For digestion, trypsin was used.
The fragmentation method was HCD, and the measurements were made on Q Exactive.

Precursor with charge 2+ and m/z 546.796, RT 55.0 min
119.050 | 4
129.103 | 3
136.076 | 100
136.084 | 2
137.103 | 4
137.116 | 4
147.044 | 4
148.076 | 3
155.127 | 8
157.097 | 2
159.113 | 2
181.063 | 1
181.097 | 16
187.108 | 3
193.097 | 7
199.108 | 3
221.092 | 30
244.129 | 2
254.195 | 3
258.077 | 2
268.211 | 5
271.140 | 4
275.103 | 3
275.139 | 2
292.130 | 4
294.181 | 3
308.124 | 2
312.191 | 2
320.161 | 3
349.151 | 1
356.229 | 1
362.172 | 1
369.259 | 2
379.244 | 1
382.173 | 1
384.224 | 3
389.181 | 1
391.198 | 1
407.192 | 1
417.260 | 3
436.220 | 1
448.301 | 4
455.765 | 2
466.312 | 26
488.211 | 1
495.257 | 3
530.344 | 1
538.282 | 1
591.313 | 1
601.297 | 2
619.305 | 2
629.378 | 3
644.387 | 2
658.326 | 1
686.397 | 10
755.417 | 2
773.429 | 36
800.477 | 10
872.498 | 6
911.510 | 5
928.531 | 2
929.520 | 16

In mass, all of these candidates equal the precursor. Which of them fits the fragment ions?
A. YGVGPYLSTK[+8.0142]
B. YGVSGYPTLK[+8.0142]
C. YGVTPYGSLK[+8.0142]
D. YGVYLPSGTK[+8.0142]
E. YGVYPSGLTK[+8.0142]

B, YGVSGYPTLK[+8.0142]. Totals of matched b and y ions: 6 for A, 12 for B, 7 for C, 6 for D and 7 for E.

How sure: 0.99
Peak identities:
* 155.127 = y1
* 268.211 = y2
* 369.259 = y3
* 466.312 = y4
* 629.378 = y5
* 686.397 = y6
* 773.429 = y7
* 872.498 = y8
* 929.520 = y9
* 221.092 = b2
* 320.161 = b3
* 407.192 = b4
* 137.116 = y1-18
* 448.301 = y4-18
* 755.417 = y7-18
* 911.510 = y9-18
* 389.181 = b4-18
* 193.097 = a2
* 538.282 = precursor-17^2+
* 129.103 = int(GV-28)
* 157.097 = int(GV)
* 159.113 = int(VS-28)
* 181.097 = int(PT-18)
* 187.108 = int(VS)
* 199.108 = int(PT)
* 244.129 = int(GVS)
* 294.181 = int(PTL-18)
* 308.124 = int(SGY)
* 312.191 = int(PTL)
* 362.172 = int(YPT)
* 136.076 = imm. Y